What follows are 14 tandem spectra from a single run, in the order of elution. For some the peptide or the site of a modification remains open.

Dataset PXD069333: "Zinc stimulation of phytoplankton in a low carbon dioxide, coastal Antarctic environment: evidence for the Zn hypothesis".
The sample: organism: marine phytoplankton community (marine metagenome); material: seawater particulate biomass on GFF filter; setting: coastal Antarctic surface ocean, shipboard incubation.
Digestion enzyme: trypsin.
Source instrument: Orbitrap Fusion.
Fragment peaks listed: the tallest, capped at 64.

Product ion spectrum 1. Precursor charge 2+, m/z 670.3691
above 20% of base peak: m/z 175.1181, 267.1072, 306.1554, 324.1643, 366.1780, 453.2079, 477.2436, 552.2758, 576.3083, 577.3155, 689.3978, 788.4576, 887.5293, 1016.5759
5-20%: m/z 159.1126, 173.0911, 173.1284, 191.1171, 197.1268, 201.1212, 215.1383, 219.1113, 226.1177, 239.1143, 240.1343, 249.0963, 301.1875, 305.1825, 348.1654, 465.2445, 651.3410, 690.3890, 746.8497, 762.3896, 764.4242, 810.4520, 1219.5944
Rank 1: unassigned
Measured neutral mass: 1338.724 Da

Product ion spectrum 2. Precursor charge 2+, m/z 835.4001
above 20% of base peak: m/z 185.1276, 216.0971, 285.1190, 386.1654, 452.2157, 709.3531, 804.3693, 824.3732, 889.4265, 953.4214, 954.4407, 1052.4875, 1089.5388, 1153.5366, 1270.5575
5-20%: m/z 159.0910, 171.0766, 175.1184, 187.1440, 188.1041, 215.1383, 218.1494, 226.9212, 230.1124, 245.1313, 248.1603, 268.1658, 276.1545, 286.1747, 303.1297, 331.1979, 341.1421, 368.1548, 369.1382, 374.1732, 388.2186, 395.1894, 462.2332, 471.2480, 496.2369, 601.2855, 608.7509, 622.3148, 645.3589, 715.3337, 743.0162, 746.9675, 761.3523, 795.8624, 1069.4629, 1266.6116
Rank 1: TNSTLTVEDSGIGM[+15.9949]TK (moderate, 75%) or something else (very low, 25%)
Measured neutral mass: 1668.786 Da
Peak labels: 187.1440 int. TL-CO, 188.1041 a(2), 215.1383 int. TL, 216.0971 b(2), 248.1603 y(2), 285.1190 b(3)-H2O, 303.1297 b(3), 331.1979 y(3)-CH4SO, 386.1654 b(4)-H2O, 388.2186 y(4)-CH4SO, 395.1894 y(3), 452.2157 y(4), 601.2855 b(6)-NH3, 622.3148 y(6), 645.3589 y(7)-CH4SO, 709.3531 y(7), 824.3732 y(8), 889.4265 y(9)-CH4SO, 953.4214 y(9), 1052.4875 y(10), 1089.5388 y(11)-CH4SO, 1153.5366 y(11), 1266.6116 y(12)

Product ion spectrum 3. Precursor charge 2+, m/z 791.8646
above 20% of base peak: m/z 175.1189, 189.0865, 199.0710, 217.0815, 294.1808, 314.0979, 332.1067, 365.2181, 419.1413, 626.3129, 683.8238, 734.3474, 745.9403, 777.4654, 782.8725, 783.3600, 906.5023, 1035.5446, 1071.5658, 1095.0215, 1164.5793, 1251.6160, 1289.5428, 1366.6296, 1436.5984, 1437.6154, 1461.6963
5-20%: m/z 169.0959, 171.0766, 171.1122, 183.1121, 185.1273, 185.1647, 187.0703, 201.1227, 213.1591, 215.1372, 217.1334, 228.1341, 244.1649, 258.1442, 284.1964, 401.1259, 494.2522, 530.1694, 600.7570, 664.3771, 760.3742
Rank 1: DTDSEEELKE[+14.0157]AFR (low, 50%) or DTDSEEELK[+14.0157]EAFR (very low, 35%)
The site of the modification is ambiguous.
Measured neutral mass: 1581.715 Da
Peak labels, taking the likeliest candidate: 175.1189 y(1), 189.0865 a(2), 199.0710 b(2)-H2O, 217.0815 b(2), 314.0979 b(3)-H2O, 332.1067 b(3), 401.1259 b(4)-H2O, 419.1413 b(4), 530.1694 b(5)-H2O, 626.3129 y(10) 2+, 664.3771 y(5), 683.8238 y(11) 2+, 734.3474 y(12) 2+, 777.4654 y(6), 783.3600 parent-NH3 2+, 906.5023 y(7), 1035.5446 y(8), 1164.5793 y(9), 1251.6160 y(10), 1366.6296 y(11)

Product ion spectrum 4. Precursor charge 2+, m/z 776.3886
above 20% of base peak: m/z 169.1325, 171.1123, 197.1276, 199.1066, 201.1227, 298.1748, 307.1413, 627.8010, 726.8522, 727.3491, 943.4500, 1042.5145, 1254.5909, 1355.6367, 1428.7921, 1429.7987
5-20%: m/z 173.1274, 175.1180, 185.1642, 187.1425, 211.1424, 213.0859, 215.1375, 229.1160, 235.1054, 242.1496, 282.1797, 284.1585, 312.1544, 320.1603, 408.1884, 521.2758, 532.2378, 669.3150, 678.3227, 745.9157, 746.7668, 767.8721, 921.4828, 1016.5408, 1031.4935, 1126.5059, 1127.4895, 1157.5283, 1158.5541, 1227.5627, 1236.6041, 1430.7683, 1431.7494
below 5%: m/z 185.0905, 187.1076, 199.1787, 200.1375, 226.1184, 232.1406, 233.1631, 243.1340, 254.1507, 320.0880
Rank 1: VPTPDVSVVDLTC[+57.0215]K with a sodium ion in place of a proton (+21.982 Da); the site is not settled (high, 90%)
Measured neutral mass: 1550.763 Da
Peak labels: 169.1325 a(2), 171.1123 int. PT-CO, 185.0905 int. PD-CO, 187.1076 int. VS, 187.1425 int. LT-CO, 197.1276 b(2), 199.1066 int. PT, 213.0859 int. PD, 215.1375 int. LT, 298.1748 b(3), 307.1413 y(2), 312.1544 int. PDV, 408.1884 y(3), 521.2758 y(4), 627.8010 y(11) 2+, 669.3150 y(12)-H2O 2+, 678.3227 y(12) 2+, 726.8522 y(13) 2+, 727.3491 y(13) 2+ isotope, 767.8721 parent-NH3 2+, 943.4500 y(8), 1031.4935 b(10), 1042.5145 y(9), 1157.5283 y(10), 1254.5909 y(11), 1355.6367 y(12)

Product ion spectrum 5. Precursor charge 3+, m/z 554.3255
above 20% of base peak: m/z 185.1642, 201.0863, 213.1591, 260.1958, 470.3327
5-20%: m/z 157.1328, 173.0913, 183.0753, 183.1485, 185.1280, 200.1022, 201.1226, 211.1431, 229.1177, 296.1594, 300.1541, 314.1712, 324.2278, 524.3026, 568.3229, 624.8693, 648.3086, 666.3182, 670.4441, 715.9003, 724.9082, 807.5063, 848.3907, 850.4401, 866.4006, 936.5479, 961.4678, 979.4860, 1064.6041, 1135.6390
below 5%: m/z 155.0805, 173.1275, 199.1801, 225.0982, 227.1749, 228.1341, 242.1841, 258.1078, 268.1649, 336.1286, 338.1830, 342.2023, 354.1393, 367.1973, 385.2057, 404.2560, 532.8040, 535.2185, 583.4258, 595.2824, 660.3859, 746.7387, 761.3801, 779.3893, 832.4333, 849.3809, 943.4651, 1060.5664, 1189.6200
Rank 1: LDIAGRDITR[+14.0157]YLIK (very low, 35%) or something else (moderate, 65%)
Measured neutral mass: 1659.955 Da
Peak labels: 201.1226 a(2), 229.1177 b(2), 242.1841 y(2)-H2O, 260.1958 y(2), 342.2023 b(3), 404.2560 y(6) 2+, 624.8693 y(10) 2+, 660.3859 y(11) 2+, 807.5063 y(6)

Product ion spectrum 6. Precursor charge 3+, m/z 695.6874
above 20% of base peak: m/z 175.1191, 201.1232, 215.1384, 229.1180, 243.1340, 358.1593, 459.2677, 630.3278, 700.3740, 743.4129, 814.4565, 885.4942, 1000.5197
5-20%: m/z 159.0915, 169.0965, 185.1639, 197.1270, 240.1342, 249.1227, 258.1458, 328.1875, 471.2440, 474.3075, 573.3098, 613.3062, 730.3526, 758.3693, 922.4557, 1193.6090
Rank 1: LEDLVEQ[+0.9840]EKDAALGNGGLGR (high, 85%) or LEDLVEQEKDAALGNGGLGR selected as M+1 (very low, 5%)
The 1 Da shift has two readings: isotope or deamidation.
Measured neutral mass: 2084.040 Da
Peak labels, taking the likeliest candidate: 175.1191 y(1), 201.1232 int. DL-CO, 215.1384 a(2), 229.1180 int. DL, 240.1342 int. EK-H2O, 243.1340 b(2), 258.1458 int. EK, 328.1875 int. DLV, 358.1593 b(3), 459.2677 y(5), 471.2440 b(4), 573.3098 y(6), 613.3062 y(7)-NH3, 630.3278 y(7), 743.4129 y(8), 758.3693 y(15) 2+, 814.4565 y(9), 885.4942 y(10), 1000.5197 y(11)

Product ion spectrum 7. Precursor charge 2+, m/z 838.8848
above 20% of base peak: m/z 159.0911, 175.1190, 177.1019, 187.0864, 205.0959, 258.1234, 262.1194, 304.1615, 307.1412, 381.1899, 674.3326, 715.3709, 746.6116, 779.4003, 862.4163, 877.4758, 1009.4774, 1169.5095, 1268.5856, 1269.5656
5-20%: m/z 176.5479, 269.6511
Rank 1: no reliable match
Measured neutral mass: 1675.755 Da

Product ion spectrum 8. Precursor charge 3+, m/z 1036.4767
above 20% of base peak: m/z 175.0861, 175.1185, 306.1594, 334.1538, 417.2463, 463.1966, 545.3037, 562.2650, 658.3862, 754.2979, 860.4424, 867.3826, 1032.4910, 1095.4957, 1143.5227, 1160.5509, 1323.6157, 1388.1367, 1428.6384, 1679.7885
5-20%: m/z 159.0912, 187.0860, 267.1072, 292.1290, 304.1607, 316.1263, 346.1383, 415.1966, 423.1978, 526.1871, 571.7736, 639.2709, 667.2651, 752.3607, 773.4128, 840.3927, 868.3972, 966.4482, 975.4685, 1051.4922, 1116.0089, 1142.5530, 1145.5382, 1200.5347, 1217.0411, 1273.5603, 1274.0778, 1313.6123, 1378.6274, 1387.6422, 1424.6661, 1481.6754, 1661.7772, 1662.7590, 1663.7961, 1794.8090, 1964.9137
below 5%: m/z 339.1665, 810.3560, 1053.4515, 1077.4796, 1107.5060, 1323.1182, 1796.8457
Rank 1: FWEVISDEHGIDPTGTYQGDSDLQLER (moderate, 75%) or something else (very low, 25%)
Measured neutral mass: 3106.408 Da
Peak labels: 159.0912 imm. W, 175.1185 y(1), 267.1072 int. EH, 292.1290 int. YQ, 304.1607 y(2), 306.1594 a(2), 316.1263 int. WE, 334.1538 b(2), 415.1966 int. WEV, 417.2463 y(3), 423.1978 int. HGID, 463.1966 b(3), 545.3037 y(4), 562.2650 b(4), 571.7736 y(10)-H2O 2+, 658.3862 y(5), 773.4128 y(6), 840.3927 y(15) 2+, 860.4424 y(7), 975.4685 y(8), 1032.4910 y(9), 1051.4922 y(19) 2+, 1107.5060 y(20)-NH3 2+, 1116.0089 y(20) 2+, 1160.5509 y(10), 1200.5347 b(10), 1217.0411 y(22) 2+, 1313.6123 b(11), 1323.1182 y(24) 2+, 1323.6157 y(11), 1378.6274 y(25)-H2O 2+, 1387.6422 y(25) 2+, 1388.1367 y(25) 2+ isotope, 1424.6661 y(12), 1428.6384 b(12), 1481.6754 y(13), 1661.7772 y(15)-H2O, 1662.7590 y(15)-NH3, 1679.7885 y(15), 1794.8090 y(16), 1964.9137 y(18)

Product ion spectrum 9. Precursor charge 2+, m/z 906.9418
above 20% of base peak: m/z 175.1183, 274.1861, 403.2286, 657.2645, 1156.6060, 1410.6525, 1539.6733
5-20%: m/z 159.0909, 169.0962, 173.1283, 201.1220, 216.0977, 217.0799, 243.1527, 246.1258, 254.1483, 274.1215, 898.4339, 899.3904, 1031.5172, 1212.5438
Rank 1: C[+57.0215]LFVDLEPTVVDEVR + a sodium ion in place of a proton (+21.982 Da) (site open) (low, 40%) or something else (low, 60%)
Measured neutral mass: 1811.869 Da
Peak labels: 173.1283 int. TV-CO, 175.1183 y(1), 201.1220 int. TV, 246.1258 a(2), 274.1215 b(2), 274.1861 y(2), 403.2286 y(3), 657.2645 b(5), 898.4339 parent-NH3 2+, 899.3904 b(7), 1156.6060 y(10), 1410.6525 b(12)

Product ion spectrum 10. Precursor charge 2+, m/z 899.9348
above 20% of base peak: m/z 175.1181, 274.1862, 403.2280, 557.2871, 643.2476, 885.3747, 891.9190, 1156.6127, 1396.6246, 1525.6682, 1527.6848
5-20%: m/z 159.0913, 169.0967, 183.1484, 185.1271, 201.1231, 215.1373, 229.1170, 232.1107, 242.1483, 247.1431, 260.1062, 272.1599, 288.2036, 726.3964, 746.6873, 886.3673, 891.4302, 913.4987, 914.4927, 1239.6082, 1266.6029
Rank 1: C[+57.0215]VFVDLEPTVVDEVR + a sodium ion in place of a proton (+21.982 Da) (site open) (low, 40%) or something else (low, 60%)
Measured neutral mass: 1797.855 Da
Peak labels: 175.1181 y(1), 201.1231 int. TV, 229.1170 int. EV, 232.1107 a(2), 247.1431 int. VF, 260.1062 b(2), 274.1862 y(2), 403.2280 y(3), 643.2476 b(5), 885.3747 b(7), 891.4302 parent-NH3 2+, 914.4927 y(8), 1156.6127 y(10), 1396.6246 b(12), 1525.6682 b(13)

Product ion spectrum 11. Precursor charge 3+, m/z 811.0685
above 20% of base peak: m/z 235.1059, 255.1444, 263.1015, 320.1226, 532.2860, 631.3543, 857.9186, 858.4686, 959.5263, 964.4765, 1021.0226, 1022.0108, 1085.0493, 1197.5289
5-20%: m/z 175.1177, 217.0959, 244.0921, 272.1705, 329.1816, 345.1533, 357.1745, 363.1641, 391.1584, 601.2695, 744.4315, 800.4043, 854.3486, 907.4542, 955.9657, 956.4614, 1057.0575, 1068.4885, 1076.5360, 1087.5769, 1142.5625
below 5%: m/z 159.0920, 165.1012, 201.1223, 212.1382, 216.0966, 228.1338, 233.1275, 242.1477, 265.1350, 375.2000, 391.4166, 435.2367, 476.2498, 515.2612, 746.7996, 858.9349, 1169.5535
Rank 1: FDGAINVDITEFQTNLVPYPR with a sodium ion in place of a proton (+21.982 Da); the site is not settled (very low, 30%) or FDGALNVDLTEFQTNLVPYPR, carrying a sodium ion in place of a proton (+21.982 Da) at an undetermined site (very low, 30%) or FDGALNVDITEFQTNLVPYPR and a sodium ion in place of a proton (+21.982 Da), position not fixed by the fragments (very low, 30%)
The sequence fits with Ile and with Leu.
Measured neutral mass: 2430.184 Da
Peak labels, taking the likeliest candidate: 175.1177 y(1), 216.0966 int. TN, 228.1338 int. IN, 235.1059 a(2), 242.1477 int. GAI, 244.0921 int. DGA, 255.1444 y(2)-NH3, 263.1015 b(2), 272.1705 y(2), 320.1226 b(3), 329.1816 int. TNL, 357.1745 int. DGAI, 363.1641 a(4), 391.1584 b(4), 435.2367 y(3), 515.2612 y(4)-NH3, 532.2860 y(4), 601.2695 b(6)-NH3, 631.3543 y(5), 744.4315 y(6), 854.3486 b(8), 857.9186 y(14) 2+, 858.4686 y(7), 907.4542 y(15) 2+, 955.9657 y(16)-NH3 2+, 956.4614 y(16)-NH3 2+ isotope, 959.5263 y(8), 964.4765 y(16) 2+, 1021.0226 y(17) 2+, 1068.4885 b(10), 1076.5360 y(19)-NH3 2+, 1085.0493 y(19) 2+, 1087.5769 y(9), 1142.5625 y(20) 2+, 1197.5289 b(11)

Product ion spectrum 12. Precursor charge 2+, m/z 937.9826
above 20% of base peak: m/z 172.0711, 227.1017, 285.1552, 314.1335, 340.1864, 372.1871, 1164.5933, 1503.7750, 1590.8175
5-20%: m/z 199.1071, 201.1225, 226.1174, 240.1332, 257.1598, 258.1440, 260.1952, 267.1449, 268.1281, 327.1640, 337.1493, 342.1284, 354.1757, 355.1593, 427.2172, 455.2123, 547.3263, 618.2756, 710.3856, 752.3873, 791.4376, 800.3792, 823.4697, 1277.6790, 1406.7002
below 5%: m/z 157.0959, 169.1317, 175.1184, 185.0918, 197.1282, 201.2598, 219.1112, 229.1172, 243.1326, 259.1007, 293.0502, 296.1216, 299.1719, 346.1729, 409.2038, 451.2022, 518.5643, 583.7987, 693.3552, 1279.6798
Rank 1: NGLSPELPEDLYC[+71.0371]LIK (moderate, 75%) or something else (very low, 25%)
Measured neutral mass: 1873.951 Da
Peak labels: 157.0959 int. SP-CO, 172.0711 b(2), 185.0918 int. SP, 199.1071 int. PE-CO, 201.1225 int. LS, 227.1017 int. PE, 229.1172 int. DL, 240.1332 int. GLS-H2O, 243.1326 int. EL, 257.1598 a(3), 258.1440 int. GLS, 260.1952 y(2), 267.1449 b(3)-H2O, 268.1281 b(3)-NH3, 285.1552 b(3), 296.1216 int. SPE-H2O, 314.1335 int. SPE, 340.1864 int. PEL, 342.1284 int. PED, 354.1757 b(4)-H2O, 355.1593 b(4)-NH3, 372.1871 b(4), 427.2172 int. LSPE, 451.2022 int. LYC[+71.0371], 455.2123 int. LPED, 547.3263 y(4), 618.2756 int. PEDLY, 693.3552 b(7)-H2O, 710.3856 y(5), 752.3873 y(12) 2+, 823.4697 y(6), 1164.5933 y(9), 1277.6790 y(10), 1406.7002 y(11), 1503.7750 y(12), 1590.8175 y(13)

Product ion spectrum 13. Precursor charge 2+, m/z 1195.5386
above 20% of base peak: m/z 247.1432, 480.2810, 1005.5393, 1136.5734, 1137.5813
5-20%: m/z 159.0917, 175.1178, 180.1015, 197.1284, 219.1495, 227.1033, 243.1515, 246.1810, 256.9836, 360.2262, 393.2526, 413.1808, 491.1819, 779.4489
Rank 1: VFIM[+15.9949]DN[+0.9840]C[+57.0215]EDLMPEWLSFVK (high, 85%) or something else (very low, 15%)
Measured neutral mass: 2389.063 Da
Peak labels: 159.0917 imm. W, 219.1495 a(2), 227.1033 int. PE, 246.1810 y(2), 247.1432 b(2), 360.2262 b(3), 393.2526 y(3), 413.1808 int. PEW, 480.2810 y(4), 491.1819 int. IM[+15.9949]DN[+0.9840], 779.4489 y(6), 1005.5393 y(8), 1136.5734 y(9), 1137.5813 y(9) isotope

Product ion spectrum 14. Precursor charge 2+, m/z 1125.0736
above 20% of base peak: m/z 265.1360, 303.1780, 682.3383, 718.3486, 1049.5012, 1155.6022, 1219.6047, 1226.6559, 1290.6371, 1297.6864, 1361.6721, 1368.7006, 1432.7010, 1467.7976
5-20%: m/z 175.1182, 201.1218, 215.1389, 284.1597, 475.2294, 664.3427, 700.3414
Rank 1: not identified
Measured neutral mass: 2248.133 Da